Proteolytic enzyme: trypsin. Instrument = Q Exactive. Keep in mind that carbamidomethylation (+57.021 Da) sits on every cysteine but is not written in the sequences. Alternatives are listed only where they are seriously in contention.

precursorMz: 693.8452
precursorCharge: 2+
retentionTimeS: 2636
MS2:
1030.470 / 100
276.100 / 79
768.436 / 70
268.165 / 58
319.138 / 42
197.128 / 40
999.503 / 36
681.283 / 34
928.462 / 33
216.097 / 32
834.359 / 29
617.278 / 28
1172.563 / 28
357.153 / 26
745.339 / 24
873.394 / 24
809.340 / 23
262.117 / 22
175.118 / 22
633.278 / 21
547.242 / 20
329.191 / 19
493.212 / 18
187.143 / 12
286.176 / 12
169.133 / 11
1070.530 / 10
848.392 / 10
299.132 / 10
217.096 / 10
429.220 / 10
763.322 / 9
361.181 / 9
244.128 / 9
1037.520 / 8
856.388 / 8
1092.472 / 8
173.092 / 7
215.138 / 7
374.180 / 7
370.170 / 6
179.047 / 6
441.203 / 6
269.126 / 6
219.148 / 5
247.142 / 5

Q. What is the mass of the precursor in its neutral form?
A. The m/z less the proton mass (1.00728), all multiplied by 2, is 1385.676 Da.

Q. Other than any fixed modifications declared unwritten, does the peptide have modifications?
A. No reportable modification.

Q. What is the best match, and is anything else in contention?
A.
* ITAAPVATDADEGR, 99%

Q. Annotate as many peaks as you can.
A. {"y10": 1030.47, "b3-H2O": 268.17, "b2-H2O": 197.13, "y8": 834.36, "y12": 1172.56, "y1": 175.12, "y5": 547.24, "a2": 187.14, "b3": 286.18, "y7": 763.32, "y3": 361.18, "TAA internal": 244.13, "b2": 215.14}

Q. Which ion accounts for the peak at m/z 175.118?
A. m/z 175.118 is identified as y1, representing the last residue (R), charge 1+.

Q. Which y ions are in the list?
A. y1, y3, y5, y7, y8, y10 and y12.